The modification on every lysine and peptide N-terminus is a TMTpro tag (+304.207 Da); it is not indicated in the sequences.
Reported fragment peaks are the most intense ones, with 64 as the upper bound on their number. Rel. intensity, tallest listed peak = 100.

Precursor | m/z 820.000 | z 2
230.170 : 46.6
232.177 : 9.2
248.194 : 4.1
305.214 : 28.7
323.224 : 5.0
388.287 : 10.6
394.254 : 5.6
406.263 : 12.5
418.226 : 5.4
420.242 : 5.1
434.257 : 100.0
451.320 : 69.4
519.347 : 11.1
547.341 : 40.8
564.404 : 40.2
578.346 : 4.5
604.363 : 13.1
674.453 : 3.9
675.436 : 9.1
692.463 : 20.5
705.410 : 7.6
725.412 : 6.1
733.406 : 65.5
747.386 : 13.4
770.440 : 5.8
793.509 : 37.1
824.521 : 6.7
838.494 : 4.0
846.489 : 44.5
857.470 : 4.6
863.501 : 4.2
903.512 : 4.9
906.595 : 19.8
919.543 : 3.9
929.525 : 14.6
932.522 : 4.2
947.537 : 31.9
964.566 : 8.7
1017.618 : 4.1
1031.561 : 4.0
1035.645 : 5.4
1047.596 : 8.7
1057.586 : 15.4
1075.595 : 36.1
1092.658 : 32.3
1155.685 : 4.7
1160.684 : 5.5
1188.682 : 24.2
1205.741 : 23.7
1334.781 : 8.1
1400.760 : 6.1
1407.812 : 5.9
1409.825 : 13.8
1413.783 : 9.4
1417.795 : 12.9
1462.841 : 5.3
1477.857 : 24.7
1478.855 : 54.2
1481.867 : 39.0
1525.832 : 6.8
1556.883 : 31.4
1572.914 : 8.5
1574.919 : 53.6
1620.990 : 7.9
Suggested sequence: EIGELTQLK (99%)
Modifications: only the fixed ones
Elemental formula: C61[13C]14H129N13[15N]4O22
Intensity explained: 62%
Protein match: Ras suppressor protein 1 (Rsu1, Q01730)
Location: 175-183
Precursor neutral mass: 1637.985 Da
Order taken from the database: none
Annotation:
b1 434.257
y1 451.320
b4 733.406
b5 846.489
b2 547.341
y2 564.404
y4 793.509
b7 1075.595
y7 1092.658
b6 947.537
intact tag 305.214
b8 1188.682
y8 1205.741
y3 692.463
y5 906.595
b7-H2O 1057.586
b6-H2O 929.525
b3 604.363
a1 406.263
a2 519.347
y3-NH3 675.436
a7 1047.596
a4 705.410
a8 1160.684
y6 1035.645
y6-H2O 1017.618
a6 919.543
y3-H2O 674.453

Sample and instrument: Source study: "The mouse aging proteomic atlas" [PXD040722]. The origin of the sample is Mus musculus. Conditions of this sample: strain: C57BL/6J; genotype: wild type; mixed in run: ages 6, 15, 24 and 30 months. Protease used: trypsin. The instrument was Orbitrap Fusion Lumos.